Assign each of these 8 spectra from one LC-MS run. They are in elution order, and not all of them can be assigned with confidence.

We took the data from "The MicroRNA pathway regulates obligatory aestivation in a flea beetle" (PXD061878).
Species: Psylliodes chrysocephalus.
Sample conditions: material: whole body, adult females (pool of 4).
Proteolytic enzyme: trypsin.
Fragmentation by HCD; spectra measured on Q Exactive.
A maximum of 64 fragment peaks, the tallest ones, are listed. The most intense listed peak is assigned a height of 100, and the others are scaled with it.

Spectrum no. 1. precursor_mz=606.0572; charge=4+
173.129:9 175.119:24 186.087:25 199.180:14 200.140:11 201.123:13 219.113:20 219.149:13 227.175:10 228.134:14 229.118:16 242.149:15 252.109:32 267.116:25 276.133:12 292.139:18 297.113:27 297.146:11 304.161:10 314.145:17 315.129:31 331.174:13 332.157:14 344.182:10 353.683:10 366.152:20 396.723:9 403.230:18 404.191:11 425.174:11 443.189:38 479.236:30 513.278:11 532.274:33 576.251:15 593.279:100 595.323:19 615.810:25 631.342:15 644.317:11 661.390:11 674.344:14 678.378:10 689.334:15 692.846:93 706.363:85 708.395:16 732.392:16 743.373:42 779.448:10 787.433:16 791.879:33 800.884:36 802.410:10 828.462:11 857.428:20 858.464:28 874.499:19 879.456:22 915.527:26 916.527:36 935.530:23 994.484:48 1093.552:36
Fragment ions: 175.12 [y1 +R], 304.16 [y2 +E], 403.23 [y3 +V], 532.27 [y4 +E], 631.34 [y5 +V], 732.39 [y6 +T], 879.46 [y7 +F], 994.48 [y8 +D], 1093.55 [y9 +V], 615.81 [y10²⁺ +H], 644.32 [y11²⁺ +G], 692.85 [y12²⁺ +P], 743.37 [y13²⁺ +T], 800.88 [y14²⁺ +D], 857.43 [y15²⁺ +I], 252.11 [b2 +NH], 366.15 [b3 +N], 479.24 [b4 +I], 593.28 [b5 +N], 297.15 [b5²⁺], 706.36 [b6 +I], 353.68 [b6²⁺], 791.88 [y14-H2O²⁺], 576.25 [b5-NH3], 689.33 [b6-NH3], 173.13 [int(TV-CO)], 199.18 [int(II-CO)], 200.14 [int(NI-CO)], 201.12 [int(TV)], 227.18 [int(II)], 228.13 [int(NI)], 229.12 [int(ID)], 292.14 [int(PGH)]
Proposed peptide: NHNINIIDTPGHVDFTVEVER with an M+2 precursor
Chance of being right: 99%
Theoretical neutral mass: 2418.1928 Da | Backbone bonds with an ion: 19 of 20 | Protein match: Elongation factor G, mitochondrial (PSYICH_LOCUS13301, A0A9P0DBA2)

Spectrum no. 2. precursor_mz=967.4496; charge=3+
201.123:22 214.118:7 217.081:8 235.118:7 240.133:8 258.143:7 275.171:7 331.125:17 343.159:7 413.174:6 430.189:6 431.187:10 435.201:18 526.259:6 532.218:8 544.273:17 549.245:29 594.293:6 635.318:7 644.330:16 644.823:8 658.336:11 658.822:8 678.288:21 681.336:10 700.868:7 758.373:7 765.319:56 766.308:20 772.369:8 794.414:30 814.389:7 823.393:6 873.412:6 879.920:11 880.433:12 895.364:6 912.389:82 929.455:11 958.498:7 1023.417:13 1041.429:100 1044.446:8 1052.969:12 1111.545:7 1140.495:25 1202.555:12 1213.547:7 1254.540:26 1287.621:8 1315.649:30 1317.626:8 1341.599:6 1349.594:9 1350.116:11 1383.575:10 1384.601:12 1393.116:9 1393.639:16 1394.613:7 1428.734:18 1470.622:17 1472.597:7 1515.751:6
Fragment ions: 275.17 [y2 +QK], 435.20 [y3 +C[Carbamidomethyl]], 549.25 [y4 +N], 678.29 [y5 +E], 765.32 [y6 +S], 912.39 [y7 +F], 1041.43 [y8 +E], 1140.50 [y9 +V], 1254.54 [y10 +N], 1383.58 [y11 +E], 1470.62 [y12 +S], 1052.97 [y18²⁺], 1213.55 [y21²⁺ +AIH], 1349.59 [y24²⁺ +GSQ], 1393.12 [y25²⁺ +S], 201.12 [b2 +IS], 258.14 [b3 +G], 544.27 [b6 +SQA], 794.41 [b8 +IH], 1111.55 [b11 +PGY], 1315.65 [b13 +GF], 658.34 [b13²⁺], 1428.73 [b14 +L], 1515.75 [b15 +S], 758.37 [b15²⁺], 879.92 [b17²⁺ +EN], 929.46 [b18²⁺ +V], 532.22 [y4-NH3], 895.36 [y7-NH3], 1023.42 [y8-H2O], 1044.45 [y18-NH3²⁺], 1384.60 [y25-NH3²⁺], 240.13 [b3-H2O], 526.26 [b6-H2O], 814.39 [b16-NH3²⁺], 214.12 [int(NV)], 217.08 [int(SE)], 235.12 [int(HP)], 331.13 [int(SEN)], 343.16 [int(ENV)], 635.32 [int(PGYGFL)]
Proposed peptide: ISGSQAIHPGYGFLSENVEFSENC[Carbamidomethyl]QK with an M+2 precursor
Chance of being right: 99%
Theoretical neutral mass: 2897.3290 Da | Backbone bonds with an ion: 19 of 25 | Protein match: Methylcrotonoyl-CoA carboxylase subunit alpha, mitochondrial (PSYICH_LOCUS3773, A0A9P0G5B5)

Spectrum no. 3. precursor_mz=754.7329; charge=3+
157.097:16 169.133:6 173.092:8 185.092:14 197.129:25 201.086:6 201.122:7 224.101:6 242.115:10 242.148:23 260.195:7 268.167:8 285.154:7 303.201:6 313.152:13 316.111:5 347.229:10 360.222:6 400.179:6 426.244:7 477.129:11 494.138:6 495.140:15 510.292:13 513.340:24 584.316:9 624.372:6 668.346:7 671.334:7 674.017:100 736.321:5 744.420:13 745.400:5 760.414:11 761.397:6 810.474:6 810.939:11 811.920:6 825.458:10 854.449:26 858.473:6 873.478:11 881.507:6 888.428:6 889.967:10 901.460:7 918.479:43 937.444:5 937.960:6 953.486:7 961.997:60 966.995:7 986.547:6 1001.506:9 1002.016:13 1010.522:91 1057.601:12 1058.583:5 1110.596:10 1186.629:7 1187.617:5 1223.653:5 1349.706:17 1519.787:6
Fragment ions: 360.22 [y3 +NVK], 873.48 [y7], 986.55 [y8 +L], 1057.60 [y9 +A], 1186.63 [y10 +E], 1349.71 [y11 +Y], 1519.79 [y13 +GI], 760.41 [y13²⁺], 810.94 [y14²⁺ +T], 854.45 [y15²⁺ +S], 889.97 [y16²⁺ +A], 918.48 [y17²⁺ +G], 962.00 [y18²⁺ +S], 1010.52 [y19²⁺ +P], 674.02 [y19³⁺], 242.15 [b3 +AAV], 953.49 [y18-NH3²⁺], 1001.51 [y19-H2O²⁺], 1002.02 [y19-NH3²⁺], 157.10 [int(PS-CO)], 169.13 [int(VP-CO)], 173.09 [int(EA-CO)], 185.09 [int(PS)], 197.13 [int(VP)], 201.09 [int(EA)], 224.10 [int(PSG-H2O)], 242.12 [int(PSG)], 268.17 [int(AVP)], 313.15 [int(PSGA)], 400.18 [int(PSGAS)]
Proposed peptide: AAVPSGASTGIYEALELRDNVK with an M+1 precursor
Chance of being right: 99%
Theoretical neutral mass: 2260.1699 Da | Backbone bonds with an ion: 13 of 21 | Protein match: Enolase (PSYICH_LOCUS12029, A0A9P0GK15)

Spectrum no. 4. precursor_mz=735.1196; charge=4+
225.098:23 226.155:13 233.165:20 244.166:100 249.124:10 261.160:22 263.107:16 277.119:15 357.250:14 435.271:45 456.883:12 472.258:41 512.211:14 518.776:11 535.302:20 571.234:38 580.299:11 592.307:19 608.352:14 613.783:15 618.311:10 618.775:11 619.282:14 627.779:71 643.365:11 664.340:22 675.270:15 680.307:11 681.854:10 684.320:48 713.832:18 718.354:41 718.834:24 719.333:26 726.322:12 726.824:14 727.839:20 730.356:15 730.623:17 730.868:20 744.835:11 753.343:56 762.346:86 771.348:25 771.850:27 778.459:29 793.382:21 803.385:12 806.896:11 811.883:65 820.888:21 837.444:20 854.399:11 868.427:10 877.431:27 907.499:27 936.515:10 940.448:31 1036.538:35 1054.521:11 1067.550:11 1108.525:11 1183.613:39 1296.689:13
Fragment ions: 244.17 [y2 +PK], 357.25 [y3 +I], 608.35 [y5 +NH], 778.46 [y7 +GI], 907.50 [y8 +E], 1036.54 [y9 +E], 518.78 [y9²⁺], 1183.61 [y10 +F], 592.31 [y10²⁺], 1296.69 [y11 +L], 225.10 [b2 +HS], 512.21 [b5 +SAE], 675.27 [b6 +Y], 571.23 [b10²⁺], 627.78 [b11²⁺ +L], 684.32 [b12²⁺ +L], 727.84 [b13²⁺ +S], 771.35 [b14²⁺ +S], 820.89 [b15²⁺ +V], 877.43 [b16²⁺ +L], 1108.53 [b20²⁺], 226.16 [y2-H2O], 618.78 [b11-H2O²⁺], 718.83 [b13-H2O²⁺], 719.33 [b13-NH3²⁺], 762.35 [b14-H2O²⁺], 811.88 [b15-H2O²⁺], 868.43 [b16-H2O²⁺], 730.36 [p-H2O⁴⁺], 730.62 [p-NH3⁴⁺], 233.17 [int(LF-CO)], 249.12 [int(FE-CO)], 261.16 [int(LF)], 277.12 [int(FE)], 619.28 [b11-H2O²⁺ 13C], 730.87 [p-NH3⁴⁺ 13C], 771.85 [b14²⁺ 13C]
Proposed peptide: HSSAEYHTNNLLSSVLFEEGINHIPK with an M+1 precursor
Chance of being right: 99%
Theoretical neutral mass: 2935.4464 Da | Backbone bonds with an ion: 17 of 25 | Protein match: Uncharacterized protein (PSYICH_LOCUS14928, A0A9P0GMS7)

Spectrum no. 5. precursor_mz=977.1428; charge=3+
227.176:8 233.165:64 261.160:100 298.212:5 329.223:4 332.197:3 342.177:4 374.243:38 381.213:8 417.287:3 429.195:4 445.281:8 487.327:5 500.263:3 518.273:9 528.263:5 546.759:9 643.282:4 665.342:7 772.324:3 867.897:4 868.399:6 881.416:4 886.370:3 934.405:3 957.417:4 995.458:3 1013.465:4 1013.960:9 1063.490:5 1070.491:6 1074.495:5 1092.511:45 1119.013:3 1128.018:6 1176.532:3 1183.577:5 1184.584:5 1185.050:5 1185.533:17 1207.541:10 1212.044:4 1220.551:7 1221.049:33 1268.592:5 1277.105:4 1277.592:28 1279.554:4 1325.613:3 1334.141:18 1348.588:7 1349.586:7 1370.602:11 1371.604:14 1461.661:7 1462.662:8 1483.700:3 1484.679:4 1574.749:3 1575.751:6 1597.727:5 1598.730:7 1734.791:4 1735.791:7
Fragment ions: 381.21 [y3 +SFK], 518.27 [y4 +H], 665.34 [y5 +F], 881.42 [y7 +SE], 995.46 [y8 +N], 1092.51 [y9 +P], 546.76 [y9²⁺], 1207.54 [y10 +D], 1370.60 [y11 +Y], 1483.70 [y12 +I], 1597.73 [y13 +N], 1734.79 [y14 +H], 867.90 [y14²⁺], 1013.96 [y16²⁺ +YQ[Deamidated]], 1063.49 [y17²⁺ +V], 1128.02 [y18²⁺ +E], 1185.53 [y19²⁺ +D], 1221.05 [y20²⁺ +A], 1277.59 [y21²⁺ +L], 261.16 [b2 +LF], 374.24 [b3 +I], 487.33 [b4 +L], 500.26 [y4-H2O], 1074.50 [y9-H2O], 1119.01 [y18-H2O²⁺], 1212.04 [y20-H2O²⁺], 1325.61 [y22-NH3²⁺], 233.17 [a2], 227.18 [int(IL)], 298.21 [int(ILA)], 445.28 [int(FILA)], 868.40 [y14²⁺ 13C], 1371.60 [y11 13C], 1598.73 [y13 13C], 1735.79 [y14 13C]
Proposed peptide: LFILADEVYQ[Deamidated]HNIYDPNSEFHSFK with an M+2 precursor
Chance of being right: 70%
Other contenders: LFILADEVYQHN[Deamidated]IYDPNSEFHSFK with an M+2 precursor 20%
Protein match: alanine transaminase (PSYICH_LOCUS15622, A0A9P0GGT7)

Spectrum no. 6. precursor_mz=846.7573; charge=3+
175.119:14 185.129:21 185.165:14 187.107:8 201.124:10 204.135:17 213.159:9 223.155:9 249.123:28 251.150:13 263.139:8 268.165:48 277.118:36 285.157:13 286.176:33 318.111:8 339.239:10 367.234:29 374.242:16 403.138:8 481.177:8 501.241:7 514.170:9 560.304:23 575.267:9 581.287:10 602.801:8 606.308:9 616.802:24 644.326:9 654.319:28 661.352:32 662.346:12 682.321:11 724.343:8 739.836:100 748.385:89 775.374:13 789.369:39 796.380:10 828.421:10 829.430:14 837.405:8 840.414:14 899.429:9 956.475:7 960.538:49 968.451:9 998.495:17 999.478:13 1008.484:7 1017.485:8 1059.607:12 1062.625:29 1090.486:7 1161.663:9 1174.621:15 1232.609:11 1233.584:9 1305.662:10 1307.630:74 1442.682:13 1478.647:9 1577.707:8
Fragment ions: 204.14 [y2 +GK], 374.24 [y4 +GI], 560.30 [y6 +GE], 661.35 [y7 +T], 748.39 [y8 +S], 960.54 [y10 +LV], 1059.61 [y11 +V], 1174.62 [y12 +D], 1305.66 [y13 +M], 277.12 [b2 +FE], 899.43 [b7], 998.50 [b8 +V], 581.29 [b9²⁺ +Y], 616.80 [b10²⁺ +A], 682.32 [b11²⁺ +M], 739.84 [b12²⁺ +D], 789.37 [b13²⁺ +V], 187.11 [y2-NH3], 644.33 [y7-NH3], 837.41 [b14-NH3²⁺], 249.12 [a2], 840.41 [p-H2O³⁺], 185.17 [int(VL-CO)], 213.16 [int(VL)], 263.14 [int(VY)], 318.11 [int(AMD)], 481.18 [int(YAMD)]
Proposed peptide: FELDKHEVYAMDVLVSTGEGIGK with an M+1 precursor
Chance of being right: 99%
Theoretical neutral mass: 2536.2519 Da | Backbone bonds with an ion: 13 of 22 | Protein match: Peptidase M24 domain-containing protein (PSYICH_LOCUS6878, A0A9P0GDS9)

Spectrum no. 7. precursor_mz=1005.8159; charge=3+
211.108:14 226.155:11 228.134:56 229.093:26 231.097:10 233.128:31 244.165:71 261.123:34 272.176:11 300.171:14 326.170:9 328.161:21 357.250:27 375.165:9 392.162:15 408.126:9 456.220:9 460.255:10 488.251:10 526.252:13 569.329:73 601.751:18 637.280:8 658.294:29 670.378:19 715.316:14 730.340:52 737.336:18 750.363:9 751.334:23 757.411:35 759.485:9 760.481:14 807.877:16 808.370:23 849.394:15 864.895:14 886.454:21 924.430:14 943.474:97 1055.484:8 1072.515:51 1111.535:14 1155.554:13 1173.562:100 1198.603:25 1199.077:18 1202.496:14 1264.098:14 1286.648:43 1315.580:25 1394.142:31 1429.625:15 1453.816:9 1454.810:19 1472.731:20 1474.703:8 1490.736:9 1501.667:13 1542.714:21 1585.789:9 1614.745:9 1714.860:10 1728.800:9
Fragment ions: 244.17 [y2 +PK], 357.25 [y3 +L], 569.33 [y5 +PD], 670.38 [y6 +T], 757.41 [y7 +S], 886.45 [y8 +E], 943.47 [y9 +G], 1072.52 [y10 +E], 1173.56 [y11 +T], 1286.65 [y12 +L], 1472.73 [y13 +W], 1714.86 [y15 +EL], 1111.54 [y19²⁺], 1264.10 [y22²⁺ +MSS], 1394.14 [y24²⁺ +PY], 228.13 [b2 +IN], 488.25 [b4 +PY], 1429.63 [b12], 715.32 [b12²⁺], 1542.71 [b13 +L], 1728.80 [b14 +W], 864.90 [b14²⁺], 226.16 [y2-H2O], 1055.48 [y10-NH3], 1155.55 [y11-H2O], 211.11 [b2-NH3], 460.26 [a4], 231.10 [int(TE)], 233.13 [int(PY-CO)], 261.12 [int(PY)], 272.18 [int(LW-CO)], 300.17 [int(LW)], 326.17 [int(PDL)], 375.17 [int(NPY)], 392.16 [int(PYM)], 637.28 [int(PC[Carbamidomethyl]HIE)], 750.36 [int(PC[Carbamidomethyl]HIEL)]
Proposed peptide: INPYMSSPC[Carbamidomethyl]HIELWLTEGESTPDLPK with an M+1 precursor
Chance of being right: 99%
Theoretical neutral mass: 3013.4201 Da | Backbone bonds with an ion: 16 of 25 | Protein match: Large ribosomal subunit protein uL22 (PSYICH_LOCUS4508, A0A9P0G846)

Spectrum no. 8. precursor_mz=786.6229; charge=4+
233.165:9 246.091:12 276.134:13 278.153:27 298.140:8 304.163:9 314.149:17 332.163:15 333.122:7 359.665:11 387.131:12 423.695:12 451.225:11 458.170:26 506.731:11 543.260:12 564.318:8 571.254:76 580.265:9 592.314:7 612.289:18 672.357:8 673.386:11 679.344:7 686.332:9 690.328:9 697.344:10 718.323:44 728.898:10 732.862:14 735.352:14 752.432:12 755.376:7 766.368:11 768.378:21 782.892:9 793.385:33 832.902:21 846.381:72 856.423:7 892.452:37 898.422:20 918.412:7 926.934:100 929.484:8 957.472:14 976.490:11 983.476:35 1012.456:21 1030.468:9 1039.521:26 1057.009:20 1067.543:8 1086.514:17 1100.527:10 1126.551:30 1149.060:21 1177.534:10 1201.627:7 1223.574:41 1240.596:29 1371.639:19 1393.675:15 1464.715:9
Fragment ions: 278.15 [y2 +MK], 592.31 [y5 +NSI], 755.38 [y6 +Y], 856.42 [y7 +T], 957.47 [y8 +T], 1086.51 [y9 +E], 1223.57 [y10 +H], 612.29 [y10²⁺], 1393.68 [y12 +GI], 697.34 [y12²⁺], 1464.72 [y13 +A], 732.86 [y13²⁺], 768.38 [y14²⁺ +A], 832.90 [y15²⁺ +E], 898.42 [y16²⁺ +M], 926.93 [y17²⁺ +G], 983.48 [y18²⁺ +L], 1057.01 [y19²⁺ +F], 1100.53 [y20²⁺ +S], 1149.06 [y21²⁺ +P], 766.37 [y21³⁺], 387.13 [b3 +C[Carbamidomethyl]PE], 458.17 [b4 +A], 571.25 [b5 +L], 718.32 [b6 +F], 846.38 [b7 +Q], 1030.47 [b9 +PS], 1177.53 [b10 +F], 918.41 [y17-NH3²⁺], 1012.46 [b9-H2O], 543.26 [a5], 690.33 [a6], 276.13 [int(FQ)], 298.14 [int(PEA)], 314.15 [int(PSF-H2O)], 332.16 [int(PSF)]
Proposed peptide: C[Carbamidomethyl]PEALFQPSFLGMEAAGIHETTYNSIMK with an M+1 precursor
Chance of being right: 95%
Theoretical neutral mass: 3141.4610 Da | Backbone bonds with an ion: 21 of 27 | Protein match: Actin (PSYICH_LOCUS12888, A0A9P0D8K0)